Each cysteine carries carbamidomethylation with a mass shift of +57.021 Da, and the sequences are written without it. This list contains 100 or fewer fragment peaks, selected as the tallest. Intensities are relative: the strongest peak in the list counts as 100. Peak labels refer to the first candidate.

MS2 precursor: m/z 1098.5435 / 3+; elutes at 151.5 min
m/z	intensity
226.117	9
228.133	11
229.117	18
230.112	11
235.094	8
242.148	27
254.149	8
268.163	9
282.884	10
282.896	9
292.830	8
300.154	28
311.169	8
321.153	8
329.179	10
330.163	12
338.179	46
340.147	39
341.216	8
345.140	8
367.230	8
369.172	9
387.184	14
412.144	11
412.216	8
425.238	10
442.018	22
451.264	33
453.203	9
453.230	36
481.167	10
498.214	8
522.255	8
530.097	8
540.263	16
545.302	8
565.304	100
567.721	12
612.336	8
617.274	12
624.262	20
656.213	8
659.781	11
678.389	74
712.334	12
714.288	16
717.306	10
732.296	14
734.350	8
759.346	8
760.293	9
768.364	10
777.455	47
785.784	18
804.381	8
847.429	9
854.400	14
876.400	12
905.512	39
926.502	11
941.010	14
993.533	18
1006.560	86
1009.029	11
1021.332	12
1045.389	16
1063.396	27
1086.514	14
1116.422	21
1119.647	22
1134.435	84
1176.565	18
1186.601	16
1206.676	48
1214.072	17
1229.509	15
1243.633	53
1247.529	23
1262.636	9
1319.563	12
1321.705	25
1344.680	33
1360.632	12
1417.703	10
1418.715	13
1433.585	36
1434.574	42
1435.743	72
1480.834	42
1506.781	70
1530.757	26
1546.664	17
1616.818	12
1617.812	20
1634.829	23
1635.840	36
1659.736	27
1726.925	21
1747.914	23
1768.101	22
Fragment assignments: y2 = 338.18, y3 = 451.26, y4 = 565.30, y5 = 678.39, y6 = 777.46, y7 = 905.51, y8 = 1006.56, y9 = 1119.65, y10 = 1206.68, y11 = 1321.71, y12 = 1435.74, y13 = 1506.78, y14 = 1634.83, y15 = 1747.91, b4 = 387.18, b6 = 617.27, b7 = 732.30, b10 = 1063.40, b11 = 1134.44, b12 = 1247.53, b14 = 1433.59, b15 = 1546.66, b16 = 1659.74, y2-NH3 = 321.15, y12-NH3 = 1418.72, y14-H2O = 1616.82, y14-NH3 = 1617.81, b3-H2O = 254.15, b4-H2O = 369.17, b7-H2O = 714.29, b10-H2O = 1045.39, b11-H2O = 1116.42, b12-H2O = 1229.51, internal QV = 228.13, internal DI = 229.12, internal TQ = 230.11, internal LQ = 242.15, internal LAD = 300.15, internal TQV-H2O = 311.17, internal TQV = 329.18, internal QVI = 341.22, y14 13C = 1635.84
Top candidate: LASDTEDSDEALADILQANDSLTQVINLYR (confident)
PTMs: none
Chemical formula: C139H225N37O55
Mass error: +4.2 ppm
Matched intensity: 59%
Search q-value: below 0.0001
Source protein: Golgi-associated, gamma adaptin ear containing, ARF binding protein 1 (GGA1, A0A671XJN3)
Residues: 266-295
Precursor neutral mass: 3292.609 Da

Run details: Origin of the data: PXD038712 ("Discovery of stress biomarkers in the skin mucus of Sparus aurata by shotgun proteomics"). The origin of the sample is Sparus aurata. Digestion: trypsin. Recorded on Q Exactive.